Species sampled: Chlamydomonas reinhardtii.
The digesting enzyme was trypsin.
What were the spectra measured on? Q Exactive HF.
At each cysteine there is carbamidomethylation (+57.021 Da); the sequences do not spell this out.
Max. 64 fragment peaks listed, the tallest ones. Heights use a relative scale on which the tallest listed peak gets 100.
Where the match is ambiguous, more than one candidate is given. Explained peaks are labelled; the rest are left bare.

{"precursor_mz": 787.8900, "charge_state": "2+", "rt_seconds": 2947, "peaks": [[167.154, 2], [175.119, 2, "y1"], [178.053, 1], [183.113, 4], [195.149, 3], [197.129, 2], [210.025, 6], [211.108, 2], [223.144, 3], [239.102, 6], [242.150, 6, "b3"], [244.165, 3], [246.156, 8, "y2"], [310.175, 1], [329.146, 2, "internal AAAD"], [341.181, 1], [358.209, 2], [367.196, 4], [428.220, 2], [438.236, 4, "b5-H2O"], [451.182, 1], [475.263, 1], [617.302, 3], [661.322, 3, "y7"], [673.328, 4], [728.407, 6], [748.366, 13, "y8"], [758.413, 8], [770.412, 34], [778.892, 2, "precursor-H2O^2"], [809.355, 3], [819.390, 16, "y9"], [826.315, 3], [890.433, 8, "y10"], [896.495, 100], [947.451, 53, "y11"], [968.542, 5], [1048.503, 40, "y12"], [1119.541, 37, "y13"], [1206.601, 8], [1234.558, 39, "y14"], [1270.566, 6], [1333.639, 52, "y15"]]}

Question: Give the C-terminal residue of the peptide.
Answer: Residue: arginine (R).

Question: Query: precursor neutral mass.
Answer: The expression (m/z − 1.00728) × 2 evaluates to 1573.765 Da.

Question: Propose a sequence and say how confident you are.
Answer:
1. AAVVDATGAASSAAADAR, 99%

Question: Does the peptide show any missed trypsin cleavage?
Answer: None present.

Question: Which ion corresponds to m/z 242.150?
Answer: At m/z 242.150: b3, corresponding to the first 3 residues (AAV), charge 1+.

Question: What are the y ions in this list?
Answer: y1, y2, y7, y8, y9, y10, y11, y12, y13, y14 and y15.

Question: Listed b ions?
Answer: b3.